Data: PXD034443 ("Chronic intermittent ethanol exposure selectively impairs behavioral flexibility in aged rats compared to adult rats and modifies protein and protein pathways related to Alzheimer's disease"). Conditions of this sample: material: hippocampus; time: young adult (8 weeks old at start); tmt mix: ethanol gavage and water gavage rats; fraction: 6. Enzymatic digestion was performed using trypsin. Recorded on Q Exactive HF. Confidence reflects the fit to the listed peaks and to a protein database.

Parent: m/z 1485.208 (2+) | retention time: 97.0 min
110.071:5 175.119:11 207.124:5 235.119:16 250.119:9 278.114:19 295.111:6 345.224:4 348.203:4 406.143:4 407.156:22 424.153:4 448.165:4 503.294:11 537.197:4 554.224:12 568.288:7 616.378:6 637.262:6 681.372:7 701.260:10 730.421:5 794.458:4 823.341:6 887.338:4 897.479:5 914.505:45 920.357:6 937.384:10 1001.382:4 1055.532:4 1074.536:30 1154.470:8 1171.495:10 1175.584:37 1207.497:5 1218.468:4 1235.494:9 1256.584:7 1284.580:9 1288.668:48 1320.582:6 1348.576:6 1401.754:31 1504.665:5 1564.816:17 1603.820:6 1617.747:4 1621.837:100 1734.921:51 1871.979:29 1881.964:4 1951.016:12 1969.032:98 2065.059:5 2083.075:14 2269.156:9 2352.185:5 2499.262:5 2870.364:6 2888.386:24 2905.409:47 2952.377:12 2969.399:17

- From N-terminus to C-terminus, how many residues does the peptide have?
  A total of 25 residues.

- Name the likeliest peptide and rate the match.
  NYEFM[+15.9949]WNPHLGYILTC[+57.0215]PSNLGTGLR 99%

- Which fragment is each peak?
  * 110.071 = imm H
* 175.119 = y1
* 207.124 = internal-PH-CO
* 235.119 = internal-PH
* 250.119 = a2
* 278.114 = b2
* 295.111 = internal-FM[+15.9949]
* 345.224 = y3
* 348.203 = internal-PHL
* 406.143 = internal-EFM[+15.9949]-H2O
* 407.156 = b3
* 424.153 = internal-EFM[+15.9949]
* 448.165 = internal-M[+15.9949]WN
* 503.294 = y5
* 537.197 = b4-NH3
* 554.224 = b4
* 568.288 = internal-PHLGY
* 616.378 = y6
* 637.262 = b5-CH4SO
* 681.372 = internal-PHLGYI
* 701.260 = b5
* 730.421 = y7
* 823.341 = b6-CH4SO
* 887.338 = b6
* 897.479 = y9-NH3
* 914.505 = y9
* 937.384 = b7-CH4SO
* 1001.382 = b7
* 1074.536 = y10
* 1171.495 = b9-CH4SO
* 1175.584 = y11
* 1207.497 = a9
* 1218.468 = b9-NH3
* 1235.494 = b9
* 1284.580 = b10-CH4SO
* 1288.668 = y12
* 1320.582 = a10
* 1348.576 = b10
* 1401.754 = y13
* 1504.665 = b12-CH4SO
* 1564.816 = y14
* 1603.820 = y15-H2O
* 1617.747 = b13-CH4SO
* 1621.837 = y15
* 1734.921 = y16
* 1871.979 = y17
* 1951.016 = y18-H2O
* 1969.032 = y18
* 2065.059 = y19-H2O
* 2083.075 = y19
* 2269.156 = y20
* 2352.185 = y21-CH4SO
* 2499.262 = y22-CH4SO
* 2969.399 = prec

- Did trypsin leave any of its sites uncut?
  No.

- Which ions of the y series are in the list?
  y1, y3, y5, y6, y7, y9, y10, y11, y12, y13, y14, y15, y16, y17, y18, y19 and y20.

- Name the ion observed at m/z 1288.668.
  Ion: y12. m/z: 1288.668. Corresponds to the last 12 residues (LTCPSNLGTGLR), charge 1+.

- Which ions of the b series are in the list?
  b2, b3, b4, b5, b6, b7, b9 and b10.